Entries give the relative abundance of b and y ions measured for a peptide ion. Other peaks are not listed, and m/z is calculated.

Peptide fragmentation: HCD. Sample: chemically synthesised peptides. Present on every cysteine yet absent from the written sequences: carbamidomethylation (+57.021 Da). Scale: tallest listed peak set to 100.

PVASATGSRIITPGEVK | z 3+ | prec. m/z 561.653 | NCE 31
147.113 11 y1
197.128 27 b2
246.181 15 y2
268.166 8 b3
355.198 2 b4
375.224 1 y3
414.222 1 b9(2+)
426.235 1 b5
432.245 1 y4
470.764 1 b10(2+)
529.298 10 y5
577.830 2 b12(2+)
578.838 2 y11(2+)
629.362 6 y12(2+)
630.346 4 y6
654.867 1 b14(2+)
664.880 7 y13(2+)
708.396 22 y14(2+)
719.388 2 b15(2+)
743.915 100 y15(2+)
793.449 28 y16(2+)
940.521 1 b10
1053.605 1 b11
1154.653 2 b12
1156.668 1 y11

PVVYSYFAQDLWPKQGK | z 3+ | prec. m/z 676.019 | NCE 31
147.113 11 y1
197.128 75 b2
204.134 12 y2
279.174 4 y5(2+)
296.197 30 b3
332.193 12 y3
372.214 4 y6(2+)
428.756 3 y7(2+)
459.260 5 b4
460.288 7 y4
486.269 2 y8(2+)
546.292 5 b5
550.298 3 y9(2+)
557.341 100 y5
585.817 4 y10(2+)
659.351 12 y11(2+)
709.356 10 b6
740.883 8 y12(2+)
743.420 26 y6
784.399 14 y13(2+)
865.930 18 y14(2+)
915.465 21 y15(2+)
964.999 7 y16(2+)
971.531 14 y8
1099.589 9 y9
1317.695 6 y11
1567.790 2 y13

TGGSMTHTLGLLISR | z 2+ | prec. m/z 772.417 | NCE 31
159.076 5 b2
175.119 19 y1
216.098 7 b3
262.151 20 y2
303.130 15 b4
375.235 15 y3
434.170 9 b5
488.319 25 y4
505.311 27 y9(2+)
535.218 10 b6
555.835 19 y10(2+)
601.403 9 y5
621.355 14 y11(2+)
658.425 67 y6
664.871 16 y12(2+)
672.277 28 b7
693.382 31 y13(2+)
721.893 22 y14(2+)
771.509 65 y7
773.325 21 b8
872.556 100 y8
886.409 12 b9
943.430 8 b10
1009.615 88 y9
1056.514 17 b11
1110.663 54 y10
1169.598 12 b12
1241.703 12 y11
1282.682 7 b13

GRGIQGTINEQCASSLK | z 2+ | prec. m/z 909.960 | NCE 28
147.113 85 y1
214.130 27 b2
260.197 69 y2
347.229 75 y3
384.235 35 b4
434.261 81 y4
505.298 22 y5
512.294 33 b5
665.329 89 y6
693.333 33 b13(2+)
780.365 17 b15(2+)
783.447 76 b8
793.387 58 y7
836.907 58 b16(2+)
1026.533 100 b10
1036.473 67 y9
1154.591 74 b11
1307.626 59 y12
1385.659 32 b13
1559.723 32 b15

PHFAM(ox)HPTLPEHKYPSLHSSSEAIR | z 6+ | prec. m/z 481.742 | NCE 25
144.605 1 y2(2+)
175.119 12 y1
180.124 4 y3(2+)
235.119 6 b2
288.203 27 y2
359.240 32 y3
369.163 3 b6(2+)
382.187 100 b3
468.213 3 b8(2+)
471.224 2 b12(3+)
488.283 2 y4
513.922 6 b13(3+)
524.755 1 b9(2+)
568.277 7 b14(3+)
637.803 2 b11(2+)
667.333 1 b17(3+)
737.319 3 b6

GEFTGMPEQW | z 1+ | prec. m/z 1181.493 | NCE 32
187.071 3 b2
205.097 8 y1
333.156 42 y2
334.140 5 b3
435.187 3 b4
462.198 4 y3
492.209 6 b5
559.251 100 y4
623.249 6 b6
690.292 8 y5

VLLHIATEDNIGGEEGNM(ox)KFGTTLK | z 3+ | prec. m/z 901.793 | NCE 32
147.113 32 y1
213.160 44 b2
260.197 17 y2
326.244 6 b3
361.245 18 y3
462.292 8 y4
463.303 100 b4
471.260 3 y8(2+)
496.774 5 b9(2+)
519.314 36 y5
528.281 4 y9(2+)
553.796 14 b10(2+)
556.792 13 y10(2+)
576.387 60 b5
610.338 5 b11(2+)
621.313 14 y11(2+)
647.424 32 b6
666.382 37 y6
685.835 4 y12(2+)
714.345 12 y13(2+)
742.856 27 y14(2+)
748.472 10 b7
794.477 14 y7
799.398 14 y15(2+)
824.912 4 b16(2+)
856.420 11 y16(2+)
877.514 17 b8
881.934 5 b17(2+)
913.933 6 y17(2+)
941.512 5 y8
978.454 8 y18(2+)
992.541 32 b9
1019.499 3 b19(2+)
1028.978 19 y19(2+)
1064.497 50 y20(2+)
1106.584 67 b10
1112.577 37 y10
1121.039 28 y21(2+)
1121.544 33 b21(2+)
1189.568 17 y22(2+)
1219.668 17 b11
1222.592 3 b23(2+)
1241.620 14 y11
1246.110 6 y23(2+)
1276.690 6 b12
1333.711 5 b13
1370.662 4 y12
1427.683 11 y13
1462.754 7 b14
1484.705 38 y14

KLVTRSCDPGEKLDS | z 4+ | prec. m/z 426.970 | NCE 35
106.050 28 y1
221.077 7 y2
242.186 9 b2
299.705 2 b5(2+)
341.255 3 b3
343.221 3 b6(2+)
373.190 10 y7(2+)
423.237 14 b7(2+)
462.256 17 y4
480.750 100 b8(2+)
533.943 2 b14(3+)
557.787 6 b10(2+)
591.298 14 y5
622.309 11 b11(2+)
648.320 18 y6
745.373 6 y7
960.493 6 b8
1243.610 1 b11

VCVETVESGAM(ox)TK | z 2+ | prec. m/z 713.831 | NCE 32
147.113 1 y1
248.160 5 y2
260.106 100 b2
359.175 20 b3
395.196 10 y3
419.702 1 y8(2+)
466.233 5 y4
488.217 6 b4
523.254 12 y5
534.747 1 y10(2+)
584.282 1 y11(2+)
589.265 3 b5
610.286 26 y6
664.297 1 y12(2+)
688.333 1 b6
739.329 31 y7
817.376 1 b7
838.398 17 y8
904.408 1 b8
939.445 27 y9
1032.467 1 b10
1068.488 31 y10
1167.556 27 y11
1327.587 1 y12

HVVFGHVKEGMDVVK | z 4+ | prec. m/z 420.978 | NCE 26
147.113 83 y1
173.128 5 y3(2+)
230.642 3 y4(2+)
237.135 67 b2
246.181 47 y2
296.162 7 y5(2+)
336.203 46 b3
339.180 52 b6(2+)
345.191 11 b9(3+)
345.250 33 y3
364.198 12 b10(3+)
381.206 51 y10(3+)
388.714 7 b7(2+)
400.213 12 y11(3+)
407.878 6 b11(3+)
446.220 94 b12(3+)
449.236 8 y12(3+)
452.761 7 b8(2+)
453.242 17 y8(2+)
460.277 86 y4
479.243 39 b13(3+)
482.259 22 y13(3+)
483.271 14 b4
502.776 44 y9(2+)
515.282 13 y14(3+)
517.283 10 b9(2+)
540.293 44 b5
545.793 14 b10(2+)
571.305 30 y10(2+)
591.317 12 y5
599.816 32 y11(2+)
611.313 12 b11(2+)
648.339 18 y6
668.827 100 b12(2+)
673.350 60 y12(2+)
677.352 10 b6
718.361 85 b13(2+)
722.884 10 y13(2+)
776.420 8 b7
777.381 24 y7
905.476 11 y8
1004.544 2 y9

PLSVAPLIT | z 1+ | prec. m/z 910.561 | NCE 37
120.066 1 y1
211.144 100 b2
233.150 11 y2
298.176 61 b3
346.234 1 y3
397.245 17 b4
443.286 12 y4
468.282 13 b5
514.324 2 y5
565.334 7 b6
678.419 2 b7
791.503 1 b8

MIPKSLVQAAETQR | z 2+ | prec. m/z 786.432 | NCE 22
175.119 1 y1
245.132 2 b2
533.268 2 y4
557.312 1 b5
604.305 2 y5
664.370 100 y12(2+)
670.396 2 b6
675.342 3 y6
720.912 1 y13(2+)
769.464 2 b7
803.401 5 y7
902.469 3 y8
1015.553 2 y9
1102.585 6 y10
1230.680 1 y11
1327.733 6 y12